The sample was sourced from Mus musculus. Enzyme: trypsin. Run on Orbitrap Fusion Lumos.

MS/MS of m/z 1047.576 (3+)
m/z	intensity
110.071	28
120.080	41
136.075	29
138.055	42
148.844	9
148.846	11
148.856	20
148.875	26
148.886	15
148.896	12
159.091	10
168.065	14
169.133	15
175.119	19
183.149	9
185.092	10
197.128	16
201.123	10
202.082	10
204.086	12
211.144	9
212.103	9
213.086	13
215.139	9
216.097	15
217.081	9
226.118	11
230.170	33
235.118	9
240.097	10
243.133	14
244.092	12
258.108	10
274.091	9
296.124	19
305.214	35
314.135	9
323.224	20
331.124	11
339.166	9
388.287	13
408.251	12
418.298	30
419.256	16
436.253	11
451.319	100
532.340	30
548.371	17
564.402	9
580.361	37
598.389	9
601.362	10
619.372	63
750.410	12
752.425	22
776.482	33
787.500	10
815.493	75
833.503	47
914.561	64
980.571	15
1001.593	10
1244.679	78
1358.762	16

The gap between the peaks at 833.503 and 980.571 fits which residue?
Gap: 147.068 | Match: phenylalanine (F) | Residue mass: 147.068

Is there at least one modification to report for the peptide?
Yes, it carries a TMTpro tag on the N-terminus and a TMTpro tag on K23.

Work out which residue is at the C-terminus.
Lysine, i.e. K.

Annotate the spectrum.
451.319: y1
580.361: y2
776.482: y4
833.503: y5
980.571: y6
419.256: b1
532.340: b2
619.372: b3
815.493: b5
914.561: b6
1001.593: b7
1244.679: b9
408.251: y5-H2O²⁺
601.362: b3-H2O
787.500: a5
169.133: int. PV-CO
185.092: int. SP
197.128: int. PV
201.123: int. LS
202.082: int. SN
215.139: int. EL-CO
216.097: int. SQ
240.097: int. EQ-H2O
243.133: int. EL
244.092: int. NE
258.108: int. EQ
331.124: int. SNE
120.080: immonium F
305.214: cleaved tag

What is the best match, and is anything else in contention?
[TMTpro]-NLSPVVSNELLEQAFSQFGPVEK[TMTpro], almost certain

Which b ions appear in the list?
b1, b2, b3, b5, b6, b7 and b9.

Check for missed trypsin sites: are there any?
Missed sites: 0.

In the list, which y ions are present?
y1, y2, y4, y5 and y6.